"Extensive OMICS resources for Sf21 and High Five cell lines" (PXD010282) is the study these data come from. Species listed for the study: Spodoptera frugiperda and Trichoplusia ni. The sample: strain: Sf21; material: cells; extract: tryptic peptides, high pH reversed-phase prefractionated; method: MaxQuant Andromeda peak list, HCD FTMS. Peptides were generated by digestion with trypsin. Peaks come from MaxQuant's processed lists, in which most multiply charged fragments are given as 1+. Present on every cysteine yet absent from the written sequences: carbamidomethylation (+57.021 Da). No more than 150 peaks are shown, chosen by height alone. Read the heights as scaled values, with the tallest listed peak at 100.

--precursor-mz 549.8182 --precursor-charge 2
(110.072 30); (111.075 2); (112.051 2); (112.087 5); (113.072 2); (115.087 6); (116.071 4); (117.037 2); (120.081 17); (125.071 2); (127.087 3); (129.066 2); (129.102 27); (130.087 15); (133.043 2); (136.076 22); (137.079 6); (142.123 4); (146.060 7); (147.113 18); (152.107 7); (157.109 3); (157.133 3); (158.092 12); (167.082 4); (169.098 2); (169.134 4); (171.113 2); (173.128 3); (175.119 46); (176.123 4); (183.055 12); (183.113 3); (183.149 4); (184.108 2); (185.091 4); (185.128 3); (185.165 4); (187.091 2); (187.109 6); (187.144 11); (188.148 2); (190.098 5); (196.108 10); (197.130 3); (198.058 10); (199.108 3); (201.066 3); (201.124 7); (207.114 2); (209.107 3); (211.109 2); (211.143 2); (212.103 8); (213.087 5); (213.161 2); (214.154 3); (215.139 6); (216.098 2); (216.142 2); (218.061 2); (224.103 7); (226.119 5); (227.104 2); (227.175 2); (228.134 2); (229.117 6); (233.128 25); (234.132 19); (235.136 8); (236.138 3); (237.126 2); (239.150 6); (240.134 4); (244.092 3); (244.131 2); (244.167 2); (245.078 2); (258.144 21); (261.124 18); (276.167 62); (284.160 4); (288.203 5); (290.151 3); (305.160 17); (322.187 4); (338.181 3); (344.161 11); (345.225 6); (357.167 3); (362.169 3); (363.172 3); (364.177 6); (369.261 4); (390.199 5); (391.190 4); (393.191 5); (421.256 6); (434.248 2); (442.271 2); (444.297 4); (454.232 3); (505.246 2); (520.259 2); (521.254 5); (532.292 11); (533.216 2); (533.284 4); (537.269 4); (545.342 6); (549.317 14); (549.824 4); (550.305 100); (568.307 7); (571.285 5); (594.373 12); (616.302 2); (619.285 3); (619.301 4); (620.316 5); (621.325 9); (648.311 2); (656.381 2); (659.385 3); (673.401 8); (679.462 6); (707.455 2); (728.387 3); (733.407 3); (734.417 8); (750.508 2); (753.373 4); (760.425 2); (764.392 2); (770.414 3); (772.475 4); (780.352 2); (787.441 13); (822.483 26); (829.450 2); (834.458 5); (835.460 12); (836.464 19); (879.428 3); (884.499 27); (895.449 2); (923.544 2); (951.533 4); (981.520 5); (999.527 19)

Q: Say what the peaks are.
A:
175.119  y1 +R
288.203  y2 +L
345.225  y3 +G
444.297  y4 +V
545.342  y5 +T
673.401  y6 +Q
787.441  y7 +N
884.499  y8 +P
215.139  b2 +LT
157.109  y1-H2O
158.092  y1-NH3
656.381  y6-NH3
770.414  y7-NH3
197.130  b2-H2O
537.269  b5-NH3
187.144  a2
112.087  imm R-NH3
176.123  y1 isotope
188.148  a2 isotope
216.142  b2 isotope

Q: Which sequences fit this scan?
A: LTPNQTVGLR
Estimated confidence: 0.99
Lower-ranked matches: none close

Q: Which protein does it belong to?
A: Probable glutamine--tRNA ligase (LOC118263584, A0A9R0F5V4, Spodoptera frugiperda), residues 642 to 651 (other genes whose proteins hold it: 1).

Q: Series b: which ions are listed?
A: b2.